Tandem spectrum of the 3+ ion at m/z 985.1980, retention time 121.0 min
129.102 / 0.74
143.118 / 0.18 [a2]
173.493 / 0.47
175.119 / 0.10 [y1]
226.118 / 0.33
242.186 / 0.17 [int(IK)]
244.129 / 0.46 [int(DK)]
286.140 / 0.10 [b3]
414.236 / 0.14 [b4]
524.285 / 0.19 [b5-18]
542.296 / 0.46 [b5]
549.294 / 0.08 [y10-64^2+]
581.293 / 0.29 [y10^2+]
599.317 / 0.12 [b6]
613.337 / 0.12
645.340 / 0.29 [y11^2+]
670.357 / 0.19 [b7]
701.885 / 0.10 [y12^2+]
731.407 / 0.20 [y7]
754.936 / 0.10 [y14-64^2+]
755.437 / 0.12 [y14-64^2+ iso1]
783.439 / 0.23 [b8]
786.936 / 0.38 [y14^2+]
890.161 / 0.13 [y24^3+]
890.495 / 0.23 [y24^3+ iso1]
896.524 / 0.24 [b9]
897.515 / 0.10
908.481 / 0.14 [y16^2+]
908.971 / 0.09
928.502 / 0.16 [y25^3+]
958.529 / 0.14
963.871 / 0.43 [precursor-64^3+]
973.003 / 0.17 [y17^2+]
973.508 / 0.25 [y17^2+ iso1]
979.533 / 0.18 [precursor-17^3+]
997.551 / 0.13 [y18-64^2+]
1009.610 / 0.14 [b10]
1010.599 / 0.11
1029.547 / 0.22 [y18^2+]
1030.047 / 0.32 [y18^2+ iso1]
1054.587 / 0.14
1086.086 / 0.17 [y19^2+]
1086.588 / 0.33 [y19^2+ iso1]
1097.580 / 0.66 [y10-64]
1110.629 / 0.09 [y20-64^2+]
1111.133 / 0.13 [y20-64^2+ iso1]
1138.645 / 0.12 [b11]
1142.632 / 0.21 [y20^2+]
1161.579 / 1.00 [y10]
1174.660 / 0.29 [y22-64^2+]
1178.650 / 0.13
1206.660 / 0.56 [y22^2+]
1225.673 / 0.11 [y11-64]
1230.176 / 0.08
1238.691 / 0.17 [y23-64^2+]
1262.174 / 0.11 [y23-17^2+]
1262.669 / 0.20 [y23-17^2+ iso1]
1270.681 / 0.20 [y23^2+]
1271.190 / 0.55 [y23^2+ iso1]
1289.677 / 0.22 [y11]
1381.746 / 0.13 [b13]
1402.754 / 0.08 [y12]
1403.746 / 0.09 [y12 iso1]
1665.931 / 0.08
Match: GIDKQGALLLEQDGIIKPWM[Oxidation]GGEISLR 0.99
Chemical formula: C131H217N35O40S | Monoisotopic mass: 2952.5743 Da | Precursor mass error: -0.7 ppm | Share of listed intensity explained: 83% | Cleavages seen: 16 of 26 | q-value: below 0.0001 | Protein's organism: Escherichia coli | Neutral mass: 2952.572 Da

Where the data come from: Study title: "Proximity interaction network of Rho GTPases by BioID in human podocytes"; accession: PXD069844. The sample under study is from Homo sapiens. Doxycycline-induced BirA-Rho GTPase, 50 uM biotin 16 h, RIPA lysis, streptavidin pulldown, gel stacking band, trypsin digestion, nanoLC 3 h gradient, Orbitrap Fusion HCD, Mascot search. Proteins were cut into peptides with trypsin. Acquisition was done on Orbitrap Fusion.